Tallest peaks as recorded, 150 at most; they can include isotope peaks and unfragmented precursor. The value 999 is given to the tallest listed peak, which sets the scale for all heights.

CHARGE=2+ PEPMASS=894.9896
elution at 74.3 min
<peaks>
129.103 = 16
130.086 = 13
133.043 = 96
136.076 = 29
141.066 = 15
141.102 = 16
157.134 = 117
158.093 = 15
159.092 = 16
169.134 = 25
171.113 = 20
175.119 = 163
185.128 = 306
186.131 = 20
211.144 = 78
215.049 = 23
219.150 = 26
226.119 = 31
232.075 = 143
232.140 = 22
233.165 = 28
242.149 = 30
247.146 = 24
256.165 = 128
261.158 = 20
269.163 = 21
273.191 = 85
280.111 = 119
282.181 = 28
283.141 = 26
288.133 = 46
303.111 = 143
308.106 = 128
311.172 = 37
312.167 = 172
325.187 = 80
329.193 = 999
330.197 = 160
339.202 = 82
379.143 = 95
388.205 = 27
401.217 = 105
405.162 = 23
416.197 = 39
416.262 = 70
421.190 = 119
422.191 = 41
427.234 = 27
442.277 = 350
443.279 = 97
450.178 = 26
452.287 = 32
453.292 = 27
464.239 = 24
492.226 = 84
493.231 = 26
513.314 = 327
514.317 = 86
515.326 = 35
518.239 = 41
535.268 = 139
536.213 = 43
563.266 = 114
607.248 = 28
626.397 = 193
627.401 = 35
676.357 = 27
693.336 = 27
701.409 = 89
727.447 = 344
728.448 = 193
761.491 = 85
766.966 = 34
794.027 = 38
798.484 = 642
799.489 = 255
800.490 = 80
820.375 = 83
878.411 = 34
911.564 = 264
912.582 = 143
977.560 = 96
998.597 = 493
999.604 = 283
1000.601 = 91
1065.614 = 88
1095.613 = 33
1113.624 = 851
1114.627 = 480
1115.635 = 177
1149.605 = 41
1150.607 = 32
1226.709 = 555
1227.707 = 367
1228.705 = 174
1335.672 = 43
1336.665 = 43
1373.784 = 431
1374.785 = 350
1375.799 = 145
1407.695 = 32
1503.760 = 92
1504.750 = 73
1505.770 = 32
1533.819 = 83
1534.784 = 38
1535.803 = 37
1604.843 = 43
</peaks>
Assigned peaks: 133.043 = imm. C(cam), 157.134 = a_2, 158.093 = y_1-NH3, 175.119 = y_1, 185.128 = b_2, 186.131 = b_2 13C, 211.144 = internal-LP, 232.075 = internal-AC[Carbamidomethyl], 232.140 = y_2, 233.165 = internal-FL-CO, 256.165 = b_3, 261.158 = internal-FL, 280.111 = internal-C[Carbamidomethyl]F-CO, 282.181 = internal-ALP, 303.111 = internal-AAC[Carbamidomethyl], 308.106 = internal-C[Carbamidomethyl]F, 312.167 = y_3-NH3, 329.193 = y_3, 330.197 = y_3 13C, 339.202 = internal-ALPG, 379.143 = internal-AC[Carbamidomethyl]F, 416.197 = b_4, 421.190 = internal-C[Carbamidomethyl]FL, 422.191 = internal-C[Carbamidomethyl]FL 13C, 442.277 = y_4, 443.279 = y_4 13C, 450.178 = internal-AAC[Carbamidomethyl]F, 492.226 = internal-AC[Carbamidomethyl]FL, 493.231 = internal-AC[Carbamidomethyl]FL 13C, 513.314 = y_5, 514.317 = y_5 13C, 515.326 = y_5 13C2, 535.268 = a_5, 563.266 = b_5, 626.397 = y_6, 627.401 = y_6 13C, 676.357 = b_6, 727.447 = y_7, 728.448 = y_7 13C, 798.484 = y_8, 799.489 = y_8 13C, 800.490 = y_8 13C2, 878.411 = b_8, 911.564 = y_9, 998.597 = y_10, 999.604 = y_10 13C, 1000.601 = y_10 13C2, 1095.613 = y_11-H2O, 1113.624 = y_11, 1114.627 = y_11 13C, 1115.635 = y_11 13C2, 1226.709 = y_12, 1227.707 = y_12 13C, 1228.705 = y_12 13C2, 1373.784 = y_13, 1374.785 = y_13 13C, 1375.799 = y_13 13C2, 1533.819 = y_14, 1604.843 = y_15
Proposed peptides:
  LAAC[Carbamidomethyl]FLDSLATLALPGR (99%)
Mass error: +2.4 ppm | Share of listed intensity explained: 84%

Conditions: Enzyme used for proteolysis: trypsin. Instrument: Q Exactive HF; fragmentation: HCD.